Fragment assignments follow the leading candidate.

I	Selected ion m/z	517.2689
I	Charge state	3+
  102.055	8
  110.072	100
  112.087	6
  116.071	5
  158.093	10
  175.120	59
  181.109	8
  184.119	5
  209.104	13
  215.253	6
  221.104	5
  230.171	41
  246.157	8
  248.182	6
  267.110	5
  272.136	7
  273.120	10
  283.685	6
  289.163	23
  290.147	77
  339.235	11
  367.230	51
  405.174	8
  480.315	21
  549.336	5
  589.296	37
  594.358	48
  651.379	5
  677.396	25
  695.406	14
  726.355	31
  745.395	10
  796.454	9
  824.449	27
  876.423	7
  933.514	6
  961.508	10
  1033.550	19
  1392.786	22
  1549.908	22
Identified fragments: y(1) +R = 175.120 | y(2) +D = 290.147 | y(3) +D = 405.174 | y(5) +AL = 589.296 | y(6) +H = 726.355 | b(1) +(tmt)-H = 367.230 | b(1) 2+ = 184.119 | b(2) +L = 480.315 | b(3) +N = 594.358 | b(4) +T = 695.406 | b(5) +E = 824.449 | b(6) +H = 961.508 | y(1)-NH3 = 158.093 | y(2)-H2O = 272.136 | y(2)-NH3 = 273.120 | b(4)-H2O = 677.396 | a(1) = 339.235 | a(5) = 796.454 | a(6) = 933.514 | int(HA-CO) = 181.109 | int(HA) = 209.104 | int(EH) = 267.110 | E immonium = 102.055 | H immonium = 110.072 | R-NH3 immonium = 112.087 | whole tag = 230.171
Candidates:
#1 (tmt)-HLNTEHALDDR (0.99)
Cleavages seen: 9 of 10
From protein: Forkhead box protein P4 (FOXP4, Q8IVH2)
Location: 327-337
Protein's organism: Homo sapiens
Order taken from the database: A7-L8

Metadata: Species: Homo sapiens. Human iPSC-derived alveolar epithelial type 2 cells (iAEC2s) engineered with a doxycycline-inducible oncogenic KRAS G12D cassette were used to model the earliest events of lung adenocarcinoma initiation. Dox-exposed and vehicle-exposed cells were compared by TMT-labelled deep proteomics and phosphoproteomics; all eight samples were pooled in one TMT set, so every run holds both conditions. Conditions of this sample: strain: iPSC line with NKX2-1 GFP and SFTPC tdTomato reporters; material: iPSC-derived alveolar epithelial type 2 cells; genotype: doxycycline-inducible KRAS G12D in AAVS1; extract: whole proteome; tmt mix: doxycycline vs vehicle. Digestion protease: trypsin. Source instrument: Q Exactive HF-X. Note that fragments of known charge are reported as if singly charged.